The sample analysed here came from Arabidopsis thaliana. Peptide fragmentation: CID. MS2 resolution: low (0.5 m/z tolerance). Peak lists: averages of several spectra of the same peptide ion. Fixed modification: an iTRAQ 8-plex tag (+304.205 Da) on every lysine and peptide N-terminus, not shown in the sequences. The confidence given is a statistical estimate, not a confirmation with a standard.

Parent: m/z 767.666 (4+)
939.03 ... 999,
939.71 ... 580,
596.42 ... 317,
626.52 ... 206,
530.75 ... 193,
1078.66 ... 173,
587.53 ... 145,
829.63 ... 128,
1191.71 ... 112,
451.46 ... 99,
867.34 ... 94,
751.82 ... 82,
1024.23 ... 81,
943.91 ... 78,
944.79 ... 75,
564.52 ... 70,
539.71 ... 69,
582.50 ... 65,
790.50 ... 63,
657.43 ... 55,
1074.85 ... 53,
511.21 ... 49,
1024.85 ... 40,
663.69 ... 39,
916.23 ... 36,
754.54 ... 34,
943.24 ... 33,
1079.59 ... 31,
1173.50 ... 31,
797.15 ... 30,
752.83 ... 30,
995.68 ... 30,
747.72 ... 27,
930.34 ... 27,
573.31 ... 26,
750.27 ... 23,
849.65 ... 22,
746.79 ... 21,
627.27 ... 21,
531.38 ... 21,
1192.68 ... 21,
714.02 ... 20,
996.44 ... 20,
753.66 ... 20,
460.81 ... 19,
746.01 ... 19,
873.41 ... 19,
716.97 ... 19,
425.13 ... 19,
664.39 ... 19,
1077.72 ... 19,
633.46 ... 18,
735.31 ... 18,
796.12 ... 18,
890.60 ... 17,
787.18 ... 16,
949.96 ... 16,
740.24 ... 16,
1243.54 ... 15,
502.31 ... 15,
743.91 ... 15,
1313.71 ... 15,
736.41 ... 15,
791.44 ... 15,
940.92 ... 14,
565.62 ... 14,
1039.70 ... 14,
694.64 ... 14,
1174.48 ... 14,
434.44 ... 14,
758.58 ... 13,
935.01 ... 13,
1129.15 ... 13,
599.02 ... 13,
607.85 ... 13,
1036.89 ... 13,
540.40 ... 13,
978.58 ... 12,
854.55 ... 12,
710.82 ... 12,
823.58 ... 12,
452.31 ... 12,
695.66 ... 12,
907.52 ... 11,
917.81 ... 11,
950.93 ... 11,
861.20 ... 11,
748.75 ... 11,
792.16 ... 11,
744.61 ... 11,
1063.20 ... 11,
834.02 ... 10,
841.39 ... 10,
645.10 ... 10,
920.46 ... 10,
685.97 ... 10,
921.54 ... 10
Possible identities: {"EAQDTATGIPVVNDSTWDSLVLK": "99%"}
Mods: only the fixed ones; Molecular formula: C121[13C]14H219N33[15N]2O45; Explained intensity: 40%; Backbone bonds with an ion: 7 of 22; Source protein: Thioredoxin M1, chloroplastic (At1g03680, O48737); Position in protein: 68-90; Protein's organism: Arabidopsis thaliana
Peak labels:
* 451.46 = y1
* 564.52 = y2
* 663.69 = y3
* 939.03 = y14²⁺
* 995.68 = y15²⁺
* 1024.23 = y16²⁺
* 1074.85 = y17²⁺
* 1078.66 = b8
* 1191.71 = b9
* 596.42 = b9²⁺
* 452.31 = y1 M+1
* 565.62 = y2 M+1
* 1079.59 = b8 M+1
* 1192.68 = b9 M+1